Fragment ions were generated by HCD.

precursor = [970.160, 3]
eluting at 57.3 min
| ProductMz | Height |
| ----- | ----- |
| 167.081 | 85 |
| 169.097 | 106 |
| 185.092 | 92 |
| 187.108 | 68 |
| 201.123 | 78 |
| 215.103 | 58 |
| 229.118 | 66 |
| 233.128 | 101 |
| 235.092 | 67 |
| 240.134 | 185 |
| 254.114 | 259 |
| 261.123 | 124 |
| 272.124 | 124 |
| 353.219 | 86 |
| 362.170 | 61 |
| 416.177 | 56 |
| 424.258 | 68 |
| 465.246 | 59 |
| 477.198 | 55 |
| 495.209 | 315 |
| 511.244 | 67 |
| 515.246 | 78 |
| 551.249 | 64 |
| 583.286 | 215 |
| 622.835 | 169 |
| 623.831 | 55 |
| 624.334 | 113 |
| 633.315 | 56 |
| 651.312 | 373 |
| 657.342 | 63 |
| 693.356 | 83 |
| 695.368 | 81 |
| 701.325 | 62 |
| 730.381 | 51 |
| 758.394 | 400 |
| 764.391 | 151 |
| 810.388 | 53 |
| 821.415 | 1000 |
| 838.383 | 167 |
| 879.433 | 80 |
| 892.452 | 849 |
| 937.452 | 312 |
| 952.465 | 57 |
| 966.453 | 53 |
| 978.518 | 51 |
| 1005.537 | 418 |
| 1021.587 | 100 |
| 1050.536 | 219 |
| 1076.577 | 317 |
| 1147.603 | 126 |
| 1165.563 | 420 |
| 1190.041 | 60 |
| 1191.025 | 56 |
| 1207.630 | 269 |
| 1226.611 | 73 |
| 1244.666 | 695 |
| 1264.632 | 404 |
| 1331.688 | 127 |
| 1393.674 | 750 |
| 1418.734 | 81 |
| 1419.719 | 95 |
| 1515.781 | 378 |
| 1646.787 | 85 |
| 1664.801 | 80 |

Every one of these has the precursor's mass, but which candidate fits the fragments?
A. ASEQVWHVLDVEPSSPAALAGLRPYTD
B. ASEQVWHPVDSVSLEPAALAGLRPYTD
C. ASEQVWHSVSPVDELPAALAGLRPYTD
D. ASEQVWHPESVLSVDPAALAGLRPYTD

A: ASEQVWHVLDVEPSSPAALAGLRPYTD. Totals of matched b and y ions: 28 for A, 18 for B, 18 for C and 18 for D.

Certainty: good, 90%
Peaks accounted for: int PS-H2O at 167.081; int PA at 169.097; int PS at 185.092; int DV-CO at 187.108; int LD-CO at 201.123; int DV at 215.103; int LD at 229.118; int PY-CO at 233.128; y2 at 235.092; int PAA at 240.134; int PSS-H2O at 254.114; int PY at 261.123; int PSS at 272.124; int PAAL at 353.219; int PYT at 362.170; b4 at 416.177; int PAALA at 424.258; int HVLD at 465.246; y4-H2O at 477.198; y4 at 495.209; b5 at 515.246; b10++ at 583.286; y12++ at 622.835; y5 at 651.312; y13-H2O++ at 657.342; b6 at 701.325; y15++ at 758.394; y6 at 764.391; a7 at 810.388; y7 at 821.415; b7 at 838.383; y8 at 892.452; b8 at 937.452; b18++ at 952.465; y9 at 1005.537; b9 at 1050.536; y10 at 1076.577; y11 at 1147.603; b10 at 1165.563; b23++ at 1207.630; y12 at 1244.666; b11 at 1264.632; y13 at 1331.688; b12 at 1393.674; y14 at 1418.734; y15 at 1515.781; b15-H2O at 1646.787; b15 at 1664.801